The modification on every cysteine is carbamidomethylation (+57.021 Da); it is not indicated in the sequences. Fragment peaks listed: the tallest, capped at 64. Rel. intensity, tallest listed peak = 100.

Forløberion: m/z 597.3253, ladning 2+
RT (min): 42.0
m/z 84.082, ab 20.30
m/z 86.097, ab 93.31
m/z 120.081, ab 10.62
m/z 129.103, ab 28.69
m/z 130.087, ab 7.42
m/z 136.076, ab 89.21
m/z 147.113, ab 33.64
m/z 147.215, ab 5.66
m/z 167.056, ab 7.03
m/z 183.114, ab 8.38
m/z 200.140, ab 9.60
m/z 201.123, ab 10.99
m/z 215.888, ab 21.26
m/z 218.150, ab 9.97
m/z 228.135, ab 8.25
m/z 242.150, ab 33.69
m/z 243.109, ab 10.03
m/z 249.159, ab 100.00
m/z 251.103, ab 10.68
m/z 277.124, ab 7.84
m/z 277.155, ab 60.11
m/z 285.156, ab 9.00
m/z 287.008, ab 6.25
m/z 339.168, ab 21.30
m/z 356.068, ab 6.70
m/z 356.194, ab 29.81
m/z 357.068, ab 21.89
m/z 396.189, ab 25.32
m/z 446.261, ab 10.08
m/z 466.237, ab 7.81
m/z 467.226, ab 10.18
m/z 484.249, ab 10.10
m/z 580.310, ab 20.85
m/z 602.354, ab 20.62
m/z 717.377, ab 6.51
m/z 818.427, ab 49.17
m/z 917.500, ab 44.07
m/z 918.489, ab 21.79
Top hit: LYVTDGVDIAK, probability 99%
PTMs: none; Calculated mass: 1192.6340 Da; Error: +1.8 ppm; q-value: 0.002; Observed mass: 1192.636 Da; Order not fixed by the main ion series: L1-Y2, G6-V7, D8-I9
Labelled peaks:
imm K-17: 84.082
imm L/I: 86.097
y_1-18: 129.103
y_1-17: 130.087
imm Y: 136.076
y_1: 147.113
y_2-18: 200.140
y_2-17: 201.123
y_2: 218.150
a_2: 249.159
b_2: 277.155
y_4: 446.261
y_6: 602.354
y_7: 717.377
y_8: 818.427
y_9: 917.500

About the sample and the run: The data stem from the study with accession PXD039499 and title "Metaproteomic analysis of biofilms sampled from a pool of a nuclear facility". Bead-beating extraction, short SDS-PAGE band, reduction and alkylation, trypsin digestion; nanoLC on C18, 60 min gradient, Q Exactive HF data-dependent top20. Recorded for this sample: organism: biofilm bacterial community (Sphingomonas, Caulobacter, Acidovorax); material: biofilm scraped from pool wall; setting: storage pool for radioactive materials in a nuclear facility. Proteolysis was carried out with trypsin. Source instrument: Q Exactive HF.